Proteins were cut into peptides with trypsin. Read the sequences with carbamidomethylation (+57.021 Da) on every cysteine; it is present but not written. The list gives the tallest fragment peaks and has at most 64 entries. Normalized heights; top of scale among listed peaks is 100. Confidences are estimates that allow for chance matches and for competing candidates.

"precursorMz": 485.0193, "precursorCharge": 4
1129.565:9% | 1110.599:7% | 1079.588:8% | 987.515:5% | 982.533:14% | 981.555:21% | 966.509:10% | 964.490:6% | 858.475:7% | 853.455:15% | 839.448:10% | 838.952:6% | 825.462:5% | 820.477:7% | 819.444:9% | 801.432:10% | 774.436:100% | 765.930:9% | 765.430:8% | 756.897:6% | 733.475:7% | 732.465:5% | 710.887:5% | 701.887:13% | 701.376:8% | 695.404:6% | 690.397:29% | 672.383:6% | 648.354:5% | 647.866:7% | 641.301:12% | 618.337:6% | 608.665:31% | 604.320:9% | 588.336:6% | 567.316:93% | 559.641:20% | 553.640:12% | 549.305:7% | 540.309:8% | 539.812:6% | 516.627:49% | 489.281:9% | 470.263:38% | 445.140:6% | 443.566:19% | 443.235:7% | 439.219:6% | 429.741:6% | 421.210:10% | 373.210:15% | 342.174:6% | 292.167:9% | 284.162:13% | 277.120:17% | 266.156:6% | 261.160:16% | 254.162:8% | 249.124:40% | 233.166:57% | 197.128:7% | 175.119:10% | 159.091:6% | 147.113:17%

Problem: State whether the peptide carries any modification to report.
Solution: Negative.

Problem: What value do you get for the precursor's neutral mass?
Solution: With 1.00728 as the proton mass, (m/z − 1.00728) × 4 = 1936.048 Da.

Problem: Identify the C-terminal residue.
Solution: Lysine, symbol K.

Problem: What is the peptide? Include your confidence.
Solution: LFEPRPPLEYKPPPEK
Assignment confidence: high

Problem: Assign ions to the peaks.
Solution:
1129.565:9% [?] | 1110.599:7% [?] | 1079.588:8% [b9] | 987.515:5% [y8] | 982.533:14% [?] | 981.555:21% [?] | 966.509:10% [?] | 964.490:6% [?] | 858.475:7% [y7] | 853.455:15% [?] | 839.448:10% [y14++ 13C] | 838.952:6% [y14++] | 825.462:5% [?] | 820.477:7% [?] | 819.444:9% [b7-H2O] | 801.432:10% [?] | 774.436:100% [y13++] | 765.930:9% [y13-NH3++] | 765.430:8% [y13-H2O++] | 756.897:6% [?] | 733.475:7% [?] | 732.465:5% [?] | 710.887:5% [?] | 701.887:13% [?] | 701.376:8% [?] | 695.404:6% [y6] | 690.397:29% [internal PRPPLE] | 672.383:6% [?] | 648.354:5% [?] | 647.866:7% [y11++] | 641.301:12% [?] | 618.337:6% [?] | 608.665:31% [y15+++] | 604.320:9% [?] | 588.336:6% [?] | 567.316:93% [y5] | 559.641:20% [y14+++] | 553.640:12% [?] | 549.305:7% [y5-H2O] | 540.309:8% [?] | 539.812:6% [?] | 516.627:49% [y13+++] | 489.281:9% [?] | 470.263:38% [y4] | 445.140:6% [?] | 443.566:19% [?] | 443.235:7% [?] | 439.219:6% [?] | 429.741:6% [y7++] | 421.210:10% [internal EYK] | 373.210:15% [y3] | 342.174:6% [?] | 292.167:9% [internal YK] | 284.162:13% [y5++] | 277.120:17% [internal FE] | 266.156:6% [?] | 261.160:16% [b2] | 254.162:8% [internal PR] | 249.124:40% [internal FE-CO] | 233.166:57% [a2] | 197.128:7% [?] | 175.119:10% [?] | 159.091:6% [?] | 147.113:17% [y1]